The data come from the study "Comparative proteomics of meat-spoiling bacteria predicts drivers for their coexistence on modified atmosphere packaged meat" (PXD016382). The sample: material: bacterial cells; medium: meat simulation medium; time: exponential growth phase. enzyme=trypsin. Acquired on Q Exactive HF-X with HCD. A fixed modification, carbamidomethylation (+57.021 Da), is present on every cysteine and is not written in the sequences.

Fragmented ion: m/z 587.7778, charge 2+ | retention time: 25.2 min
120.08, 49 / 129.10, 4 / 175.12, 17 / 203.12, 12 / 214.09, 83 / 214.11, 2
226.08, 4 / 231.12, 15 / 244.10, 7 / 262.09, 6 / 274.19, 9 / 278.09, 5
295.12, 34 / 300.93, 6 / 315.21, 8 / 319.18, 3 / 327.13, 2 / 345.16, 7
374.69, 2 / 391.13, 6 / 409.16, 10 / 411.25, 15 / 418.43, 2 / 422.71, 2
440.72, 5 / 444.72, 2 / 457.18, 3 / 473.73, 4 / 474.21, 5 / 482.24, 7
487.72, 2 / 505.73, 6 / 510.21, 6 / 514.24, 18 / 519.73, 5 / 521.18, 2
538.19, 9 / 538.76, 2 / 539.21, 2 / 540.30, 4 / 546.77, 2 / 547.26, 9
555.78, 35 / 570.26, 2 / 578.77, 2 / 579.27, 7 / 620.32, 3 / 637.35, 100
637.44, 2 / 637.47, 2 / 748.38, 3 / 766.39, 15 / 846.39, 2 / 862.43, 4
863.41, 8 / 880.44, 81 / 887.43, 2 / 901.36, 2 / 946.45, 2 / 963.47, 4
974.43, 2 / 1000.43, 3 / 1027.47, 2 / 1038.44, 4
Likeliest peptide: FM(ox)NEPEHVR
Match confidence: 0.99
Precursor mass error: +14.8 ppm; Explained intensity: 73%; Taxon: Carnobacterium maltaromaticum; Order taken from the database: none
Assignments: 175.12 (y1) | 274.19 (y2) | 411.25 (y3) | 540.30 (y4) | 637.35 (y5) | 319.18 (y5^2) | 766.39 (y6) | 880.44 (y7) | 440.72 (y7^2) | 1027.47 (y8) | 514.24 (y8^2) | 295.12 (b2) | 409.16 (b3) | 901.36 (b7) | 1000.43 (b8) | 620.32 (y5-NH3) | 748.38 (y6-H2O) | 374.69 (y6-H2O^2) | 862.43 (y7-H2O) | 863.41 (y7-NH3) | 963.47 (y8-CH4SO) | 482.24 (y8-CH4SO^2) | 505.73 (y8-NH3^2) | 231.12 (b2-CH4SO) | 345.16 (b3-CH4SO) | 474.21 (b4-CH4SO) | 521.18 (b4-NH3) | 555.78 (p-CH4SO^2) | 578.77 (p-H2O^2) | 579.27 (p-NH3^2) | 226.08 (internal-NE-H2O) | 244.10 (internal-NE) | 262.09 (internal-M(ox)N) | 391.13 (internal-M(ox)NE) | 120.08 (Imm-F)